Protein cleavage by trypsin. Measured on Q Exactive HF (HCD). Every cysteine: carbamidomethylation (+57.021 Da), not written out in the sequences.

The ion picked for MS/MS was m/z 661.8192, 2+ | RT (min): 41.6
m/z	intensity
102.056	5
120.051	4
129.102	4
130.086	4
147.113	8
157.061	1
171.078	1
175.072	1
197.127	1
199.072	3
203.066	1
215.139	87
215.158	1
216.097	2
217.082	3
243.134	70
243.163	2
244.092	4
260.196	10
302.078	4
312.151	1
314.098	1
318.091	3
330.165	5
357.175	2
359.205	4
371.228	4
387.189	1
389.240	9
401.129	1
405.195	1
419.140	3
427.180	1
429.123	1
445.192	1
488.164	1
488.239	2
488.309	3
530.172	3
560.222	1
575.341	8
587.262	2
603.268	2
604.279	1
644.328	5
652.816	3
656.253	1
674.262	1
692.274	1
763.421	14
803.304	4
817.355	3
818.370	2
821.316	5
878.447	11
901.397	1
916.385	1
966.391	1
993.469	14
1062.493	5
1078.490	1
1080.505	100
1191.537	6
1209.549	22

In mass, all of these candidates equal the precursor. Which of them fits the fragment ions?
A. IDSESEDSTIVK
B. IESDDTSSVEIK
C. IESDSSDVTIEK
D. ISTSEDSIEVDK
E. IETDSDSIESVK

IESDDTSSVEIK, listed as B.

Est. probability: 0.99
Ion assignments:
  102.056 immonium E
  129.102 y1-H2O
  130.086 y1-NH3
  147.113 y1
  157.061 int SS-H2O
  175.072 int SS
  199.072 int ES-H2O
  203.066 int SD
  215.139 a2
  217.082 int ES
  243.134 b2
  260.196 y2
  312.151 b3-H2O
  318.091 int SDD
  330.165 b3
  371.228 y3-H2O
  389.240 y3
  419.140 int SDDT
  427.180 b4-H2O
  445.192 b4
  488.239 y9-H2O^2
  488.309 y4
  560.222 b5
  575.341 y5
  652.816 precursor-H2O^2
  763.421 y7
  878.447 y8
  916.385 b9-H2O
  993.469 y9
  1062.493 y10-H2O
  1080.505 y10
  1191.537 y11-H2O
  1209.549 y11